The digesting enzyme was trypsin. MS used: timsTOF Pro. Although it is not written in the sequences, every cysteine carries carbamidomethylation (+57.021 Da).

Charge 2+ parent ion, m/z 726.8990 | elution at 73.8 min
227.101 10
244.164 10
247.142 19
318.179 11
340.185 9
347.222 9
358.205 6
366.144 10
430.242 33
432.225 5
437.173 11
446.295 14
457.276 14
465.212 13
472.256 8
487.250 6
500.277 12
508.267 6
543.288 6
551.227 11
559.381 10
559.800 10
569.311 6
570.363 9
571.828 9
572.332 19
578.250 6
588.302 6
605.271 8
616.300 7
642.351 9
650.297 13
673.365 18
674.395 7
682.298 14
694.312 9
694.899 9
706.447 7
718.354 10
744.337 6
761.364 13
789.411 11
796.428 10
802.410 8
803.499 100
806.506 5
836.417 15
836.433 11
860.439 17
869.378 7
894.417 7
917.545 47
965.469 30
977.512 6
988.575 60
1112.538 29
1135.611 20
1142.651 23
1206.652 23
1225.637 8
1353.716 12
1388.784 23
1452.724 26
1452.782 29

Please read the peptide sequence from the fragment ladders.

The precursor at m/z 726.8990, charge 2+, has a neutral mass of 1451.783 Da.

In the y series, reading runs from the C-terminus and begins at water plus a proton (19.018):
y? 347.222: +328.204 = a gap of unknown composition
y? 446.295: +99.073 = V
y? 559.381: +113.086 = L/I
y? 706.447: +147.066 = F
y? 803.499: +97.052 = P
y? 917.545: +114.046 = N
y? 988.575: +71.030 = A
y? 1135.611: +147.036 = M(+15.99)
y? 1206.652: +71.041 = A
y? 1353.716: +147.064 = F
From the last y ion to the intact peptide (MH+): 99.07 = V

Reading the b ions from the N-terminus, with a proton (1.007) as the start:
b2 247.142: +246.135 = a gap that may be F + V (this step gives no order)
b3 318.179: +71.037 = A
b4 465.212: +147.033 = M(+15.99)
b6 650.297: +185.085 = a gap that may be A + N, or G + Q (this step gives no order)
b8 894.417: +244.120 = a gap that may be F + P, or L/I + M (this step gives no order)

Sequence with mass gaps: VFAM(ox)ANPFLV<328.204>. Each L may be isoleucine.

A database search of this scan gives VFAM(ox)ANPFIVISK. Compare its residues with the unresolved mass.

328.204 = ISK (calculated 328.211)
Total: 1451.785 Da calculated, 1451.783 Da from the precursor.

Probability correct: 99%
Peak annotations: 803.50 is y7+, 988.58 is y9+, 917.55 is y8+, 1452.78 is p+, 1142.65 is y11-CH4SO+, 1206.65 is y11+, 1135.61 is y10+, 247.14 is b2+, 457.28 is internal PFIV, 446.30 is y4+, 650.30 is b6+, 465.21 is b4+, 1353.72 is y12+, 318.18 is b3+, 559.38 is y5+, 559.80 is y10-NH3++, 366.14 is internal FAM(ox), 694.90 is p-CH4SO++, 347.22 is y3+, 570.36 is internal PFIVI, 472.26 is b5-CH4SO+, 894.42 is b8+, 706.45 is y6+